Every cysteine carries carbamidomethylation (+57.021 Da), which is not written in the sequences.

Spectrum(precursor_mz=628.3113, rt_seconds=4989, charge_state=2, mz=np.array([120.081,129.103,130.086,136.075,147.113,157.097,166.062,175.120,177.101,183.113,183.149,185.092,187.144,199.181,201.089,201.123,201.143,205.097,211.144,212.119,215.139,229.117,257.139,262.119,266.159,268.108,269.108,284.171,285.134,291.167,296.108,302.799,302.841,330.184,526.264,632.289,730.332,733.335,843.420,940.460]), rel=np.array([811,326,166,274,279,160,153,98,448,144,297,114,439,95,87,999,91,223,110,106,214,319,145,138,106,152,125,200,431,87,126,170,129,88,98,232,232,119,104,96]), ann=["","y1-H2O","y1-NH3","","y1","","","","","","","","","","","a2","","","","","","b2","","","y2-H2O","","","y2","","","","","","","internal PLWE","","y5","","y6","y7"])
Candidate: DLSPLWEMHK, probability 0.99
PTMs: none; Precursor error: +1.1 ppm; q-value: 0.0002; Protein: Cysteine desulfurase IscS (iscS, B4EZU8); Residues: 382-391; Taxon: Proteus mirabilis; Stretches of unproven order: D1-L2, W6-M8
Apparently also in the isolation window: GFGFITPEDGSK (2+), giving b2 205.097, b3 262.119, y3 291.167, y6 632.289, y7 733.335

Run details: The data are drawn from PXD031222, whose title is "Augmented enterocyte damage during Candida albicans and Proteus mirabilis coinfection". Species in the dataset: Candida albicans and Proteus mirabilis HI4320. Sample details: strain: HI4320; medium: KBM cell culture medium; treatment: none (unconditioned medium); time: 5 h. Digestion was done with trypsin. The instrument in this experiment was Q Exactive HF.